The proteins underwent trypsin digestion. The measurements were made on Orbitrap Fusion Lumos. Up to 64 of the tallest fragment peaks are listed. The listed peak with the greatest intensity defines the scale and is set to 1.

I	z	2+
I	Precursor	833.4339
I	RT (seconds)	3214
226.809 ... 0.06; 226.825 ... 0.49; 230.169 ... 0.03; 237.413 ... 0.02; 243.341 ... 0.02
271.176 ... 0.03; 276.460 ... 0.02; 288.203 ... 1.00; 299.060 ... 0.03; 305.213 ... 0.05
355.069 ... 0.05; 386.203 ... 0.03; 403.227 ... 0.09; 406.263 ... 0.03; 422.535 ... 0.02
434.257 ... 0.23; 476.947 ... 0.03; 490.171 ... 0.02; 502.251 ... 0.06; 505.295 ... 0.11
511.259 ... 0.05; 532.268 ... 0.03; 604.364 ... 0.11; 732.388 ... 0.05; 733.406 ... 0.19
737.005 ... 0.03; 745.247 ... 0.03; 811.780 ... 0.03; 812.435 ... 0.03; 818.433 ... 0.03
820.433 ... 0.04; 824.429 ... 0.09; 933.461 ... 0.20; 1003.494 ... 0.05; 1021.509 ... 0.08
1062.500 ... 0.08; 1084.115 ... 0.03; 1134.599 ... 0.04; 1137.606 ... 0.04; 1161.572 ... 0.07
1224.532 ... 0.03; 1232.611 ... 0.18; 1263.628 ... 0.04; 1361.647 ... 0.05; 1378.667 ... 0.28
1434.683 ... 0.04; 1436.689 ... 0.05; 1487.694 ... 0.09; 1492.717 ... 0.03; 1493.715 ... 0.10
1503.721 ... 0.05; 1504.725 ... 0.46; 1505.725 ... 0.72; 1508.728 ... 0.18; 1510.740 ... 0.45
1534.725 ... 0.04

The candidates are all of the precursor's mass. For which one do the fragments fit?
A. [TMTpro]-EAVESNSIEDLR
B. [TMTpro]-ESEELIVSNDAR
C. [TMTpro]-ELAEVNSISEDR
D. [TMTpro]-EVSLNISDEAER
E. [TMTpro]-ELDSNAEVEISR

Option: A; peptide: [TMTpro]-EAVESNSIEDLR. b and y ions matched to peaks: 17 for A, 2 for B, 2 for C, 2 for D and 3 for E.

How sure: 99%
Explained peaks: 271.176 = y2-NH3; 288.203 = y2; 305.213 = cleaved tag; 386.203 = y3-NH3; 403.227 = y3; 406.263 = a1; 434.257 = b1; 505.295 = b2; 532.268 = y4; 604.364 = b3; 732.388 = y6; 733.406 = b4; 820.433 = b5; 824.429 = precursor-H2O 2+; 933.461 = y8; 1003.494 = b7-H2O; 1021.509 = b7; 1062.500 = y9; 1134.599 = b8; 1161.572 = y10; 1232.611 = y11; 1263.628 = b9; 1361.647 = b10-NH3; 1378.667 = b10